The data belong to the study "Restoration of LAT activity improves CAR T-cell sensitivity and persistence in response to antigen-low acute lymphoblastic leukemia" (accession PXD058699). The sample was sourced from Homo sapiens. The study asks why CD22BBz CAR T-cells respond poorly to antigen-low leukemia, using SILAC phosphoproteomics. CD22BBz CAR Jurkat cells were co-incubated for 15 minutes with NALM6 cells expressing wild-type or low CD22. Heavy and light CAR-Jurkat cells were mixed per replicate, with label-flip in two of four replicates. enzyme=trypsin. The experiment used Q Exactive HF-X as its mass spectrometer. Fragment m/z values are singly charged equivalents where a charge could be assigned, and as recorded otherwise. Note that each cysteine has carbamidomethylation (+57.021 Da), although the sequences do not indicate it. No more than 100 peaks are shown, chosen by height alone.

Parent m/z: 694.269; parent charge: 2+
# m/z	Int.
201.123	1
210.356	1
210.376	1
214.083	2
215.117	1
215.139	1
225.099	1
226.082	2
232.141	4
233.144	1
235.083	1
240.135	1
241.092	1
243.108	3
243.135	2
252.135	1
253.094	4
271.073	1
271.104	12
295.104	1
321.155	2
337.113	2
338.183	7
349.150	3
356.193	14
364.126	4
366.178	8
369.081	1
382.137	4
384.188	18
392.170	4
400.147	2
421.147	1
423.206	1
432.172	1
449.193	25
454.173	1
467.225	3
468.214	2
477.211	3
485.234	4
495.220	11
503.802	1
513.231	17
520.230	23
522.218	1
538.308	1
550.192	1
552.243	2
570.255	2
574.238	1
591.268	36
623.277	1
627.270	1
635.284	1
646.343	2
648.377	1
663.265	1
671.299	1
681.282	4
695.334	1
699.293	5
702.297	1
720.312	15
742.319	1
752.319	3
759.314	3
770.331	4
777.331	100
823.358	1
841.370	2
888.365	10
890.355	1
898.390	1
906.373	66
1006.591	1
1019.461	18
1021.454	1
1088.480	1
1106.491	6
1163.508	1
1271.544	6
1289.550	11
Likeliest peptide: GS[Phospho]GSLEGEAAGCGR, probability 0.95
Modifications: phosphorylation on S2 | Theoretical neutral mass: 1386.5235 Da | Cleavages seen: 11 of 13 | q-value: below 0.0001 | Protein's organism: Homo sapiens | Residues whose order the peaks leave open: G1-S2, G13-R14
Identified fragments:
int(SL): 201.123
y2-17: 215.117
int(LE-28): 215.139
y2: 232.141
y2+i: 233.144
int(LE): 243.135
b4-98: 271.104
b4: 369.081
b5-98: 384.188
y3: 392.170
y4: 449.193
b6-98: 513.231
y5: 520.230
b7-98: 570.255
y6-17: 574.238
y6: 591.268
b8-98: 699.293
y7-18: 702.297
y7: 720.312
y8-18: 759.314
b9-98: 770.331
y8: 777.331
b10-98: 841.370
y9-18: 888.365
b11-98: 898.390
y9: 906.373
y10: 1019.461
y11-18: 1088.480
y11: 1106.491
y12: 1163.508